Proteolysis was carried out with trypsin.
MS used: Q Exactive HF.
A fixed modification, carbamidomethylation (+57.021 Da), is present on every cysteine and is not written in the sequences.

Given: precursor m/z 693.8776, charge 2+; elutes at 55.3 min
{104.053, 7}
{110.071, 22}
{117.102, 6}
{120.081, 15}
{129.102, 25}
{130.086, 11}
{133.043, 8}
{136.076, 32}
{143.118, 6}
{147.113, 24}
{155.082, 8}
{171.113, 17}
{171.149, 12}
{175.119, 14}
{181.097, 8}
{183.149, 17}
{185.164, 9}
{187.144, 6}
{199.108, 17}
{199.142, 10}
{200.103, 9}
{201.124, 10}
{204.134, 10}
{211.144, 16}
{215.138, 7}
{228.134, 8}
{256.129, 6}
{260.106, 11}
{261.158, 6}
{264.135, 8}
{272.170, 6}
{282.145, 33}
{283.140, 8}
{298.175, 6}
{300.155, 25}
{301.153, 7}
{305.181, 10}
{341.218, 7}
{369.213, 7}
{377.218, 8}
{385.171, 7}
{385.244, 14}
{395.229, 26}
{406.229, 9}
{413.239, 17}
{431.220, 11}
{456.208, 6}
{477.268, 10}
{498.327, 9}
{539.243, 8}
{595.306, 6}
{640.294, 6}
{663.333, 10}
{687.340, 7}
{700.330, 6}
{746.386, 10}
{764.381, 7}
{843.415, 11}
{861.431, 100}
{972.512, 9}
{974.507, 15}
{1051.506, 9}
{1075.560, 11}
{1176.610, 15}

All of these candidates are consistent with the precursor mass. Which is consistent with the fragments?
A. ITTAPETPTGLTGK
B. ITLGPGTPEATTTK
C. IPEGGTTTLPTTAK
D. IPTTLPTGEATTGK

D
Ion matches (b and y): 4 for A, 3 for B, 3 for C and 14 for D.

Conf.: 0.99
What each peak is: 861.43 = y9; 282.15 = PTT-18 internal; 395.23 = b4-18; 129.10 = y1-18; 300.16 = PTT internal; 147.11 = y1; 413.24 = b4; 183.15 = a2; 171.11 = PT-28 internal; 199.11 = PT internal; 211.14 = b2; 974.51 = y10; 1176.61 = y12; 385.24 = a4; 431.22 = y9^2; 130.09 = y1-17; 1075.56 = y11; 843.42 = y9-18; 477.27 = y5; 305.18 = y3; 663.33 = y7; 204.13 = y2; 406.23 = y4; 181.10 = PT-18 internal; 369.21 = LPTG internal; 764.38 = y8; 385.17 = PTGE internal; 215.14 = TL internal; 256.13 = PTG internal; 187.14 = TL-28 internal; 456.21 = PTGEA internal